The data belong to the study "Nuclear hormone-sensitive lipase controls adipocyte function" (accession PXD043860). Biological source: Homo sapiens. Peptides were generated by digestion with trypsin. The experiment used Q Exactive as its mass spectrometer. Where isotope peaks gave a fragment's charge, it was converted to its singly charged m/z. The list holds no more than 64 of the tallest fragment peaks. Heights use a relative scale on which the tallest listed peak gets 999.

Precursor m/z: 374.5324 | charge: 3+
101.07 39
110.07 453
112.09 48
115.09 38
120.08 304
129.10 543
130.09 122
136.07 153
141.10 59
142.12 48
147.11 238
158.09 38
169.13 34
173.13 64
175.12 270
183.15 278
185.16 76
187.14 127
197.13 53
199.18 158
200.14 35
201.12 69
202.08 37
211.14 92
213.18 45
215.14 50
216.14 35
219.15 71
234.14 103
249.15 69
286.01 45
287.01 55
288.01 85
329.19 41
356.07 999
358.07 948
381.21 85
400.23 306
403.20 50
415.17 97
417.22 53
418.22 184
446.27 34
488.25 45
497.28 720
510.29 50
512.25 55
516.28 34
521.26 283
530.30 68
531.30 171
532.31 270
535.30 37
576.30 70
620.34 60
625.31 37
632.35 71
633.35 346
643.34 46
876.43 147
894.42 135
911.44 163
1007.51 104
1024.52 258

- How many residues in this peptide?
  10 residues.

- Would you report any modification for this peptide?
  Negative.

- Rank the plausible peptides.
  PLYNHPAGPR
Confidence in the match: 99%

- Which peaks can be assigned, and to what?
  110.07 → imm. H
112.09 → imm. R-NH3
136.07 → imm. Y
158.09 → y1-NH3+
175.12 → y1+
183.15 → a2+
211.14 → b2+
249.15 → y5++
329.19 → y3+
400.23 → y4+
415.17 → internal-YNH
488.25 → b4+
497.28 → y5+
625.31 → b5+
894.42 → y8-NH3+
911.44 → y8+
1007.51 → y9-NH3+
1024.52 → y9+